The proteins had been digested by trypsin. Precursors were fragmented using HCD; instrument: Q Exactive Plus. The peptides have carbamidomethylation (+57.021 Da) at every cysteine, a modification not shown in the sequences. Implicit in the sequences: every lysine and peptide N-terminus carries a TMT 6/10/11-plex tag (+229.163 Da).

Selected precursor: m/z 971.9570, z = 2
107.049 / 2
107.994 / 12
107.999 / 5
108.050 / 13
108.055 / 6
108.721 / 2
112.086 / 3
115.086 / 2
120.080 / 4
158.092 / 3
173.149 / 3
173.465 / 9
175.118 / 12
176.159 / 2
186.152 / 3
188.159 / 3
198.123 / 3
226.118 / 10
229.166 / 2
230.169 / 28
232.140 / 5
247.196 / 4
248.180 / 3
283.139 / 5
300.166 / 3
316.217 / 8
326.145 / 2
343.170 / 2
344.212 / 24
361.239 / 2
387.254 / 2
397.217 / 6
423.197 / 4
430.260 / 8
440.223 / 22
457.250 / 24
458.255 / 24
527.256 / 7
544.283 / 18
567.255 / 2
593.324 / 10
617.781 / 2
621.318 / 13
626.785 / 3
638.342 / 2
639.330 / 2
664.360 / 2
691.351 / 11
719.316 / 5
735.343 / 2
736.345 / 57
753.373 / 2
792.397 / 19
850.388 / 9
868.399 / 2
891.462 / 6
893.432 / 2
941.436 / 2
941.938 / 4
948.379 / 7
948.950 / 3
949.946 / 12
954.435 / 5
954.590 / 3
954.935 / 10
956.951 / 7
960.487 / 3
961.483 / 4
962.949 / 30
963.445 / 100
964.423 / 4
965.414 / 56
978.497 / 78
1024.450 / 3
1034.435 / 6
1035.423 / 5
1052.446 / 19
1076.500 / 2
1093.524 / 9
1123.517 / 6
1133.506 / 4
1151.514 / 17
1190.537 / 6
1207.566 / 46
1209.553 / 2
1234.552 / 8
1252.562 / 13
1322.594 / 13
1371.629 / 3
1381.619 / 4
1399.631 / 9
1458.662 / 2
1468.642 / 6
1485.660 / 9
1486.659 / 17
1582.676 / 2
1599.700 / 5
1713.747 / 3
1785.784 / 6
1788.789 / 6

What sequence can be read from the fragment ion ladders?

The uncharged mass of the precursor at m/z 971.9570 (2+) is 1941.899 Da.

From a start of water plus a proton (19.018), the y ions read from the C-terminal end:
y1 175.118: +156.100 = R
y2 232.140: +57.022 = G
y4 457.250: +225.110 = a gap (could be P + Q, in either order)
y5 544.283: +87.033 = S
y6 691.351: +147.068 = F
y7 792.397: +101.046 = T
y8 891.462: +99.065 = V
y9 978.497: +87.035 = S
y10 1093.524: +115.027 = D
y11 1207.566: +114.042 = N
y12 1322.594: +115.028 = D
y13 1485.660: +163.066 = Y
y14 1599.700: +114.040 = N
Final y -> MH+: 343.21 = N with the terminal +229.16

Starting from a proton (1.007), the b series reads from the N-terminus:
b1 344.212: +343.205 = N with the terminal +229.16
b2 458.255: +114.043 = N
b3 621.318: +163.063 = Y
b4 736.345: +115.027 = D
b5 850.388: +114.043 = N
b6 965.414: +115.026 = D
b7 1052.446: +87.032 = S
b8 1151.514: +99.068 = V
b9 1252.562: +101.048 = T
b10 1399.631: +147.069 = F
b11 1486.659: +87.028 = S

Reading, N- to C-terminus: NNYDNDSVTFS<gap 225.110>GR (unresolved stretches are given as masses).

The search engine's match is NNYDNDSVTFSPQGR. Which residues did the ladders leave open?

PQ accounts for the 225.110 gap (calc. 225.111).
The peptide's calculated mass is 1941.902 Da.

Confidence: near certain, 99%
What each peak is:
ion	m/z
y1+	175.118
y2+	232.140
y4+	457.250
y5+	544.283
y6+	691.351
y7+	792.397
y8+	891.462
y9+	978.497
y10+	1093.524
y11+	1207.566
y12+	1322.594
y13+	1485.660
y14+	1599.700
b1+	344.212
b2+	458.255
b3+	621.318
b4+	736.345
b5+	850.388
b6+	965.414
b7+	1052.446
b8+	1151.514
b9+	1252.562
b10+	1399.631
b11+	1486.659
y1-NH3+	158.092
y3-NH3+	343.170
y4-NH3+	440.223
y5-NH3+	527.256
y9-H2O+	960.487
y10-NH3+	1076.500
y11-NH3+	1190.537
y14-NH3+	1582.676
b4-NH3+	719.316
b6-NH3+	948.379
b7-H2O+	1034.435
b7-NH3+	1035.423
b8-H2O+	1133.506
b9-H2O+	1234.552
b10-H2O+	1381.619
b11-H2O+	1468.642
a1+	316.217
a2+	430.260
a3+	593.324
a7+	1024.450
a8+	1123.517
a10+	1371.629
a11+	1458.662
prec-H2O++	962.949
prec-NH3++	963.445
internal-PQ-CO	198.123
internal-PQ	226.118
internal-PQG	283.139
Imm-R-NH3	112.086
Imm-F	120.080
whole tag	230.169
y9-H2O+ 13C	961.483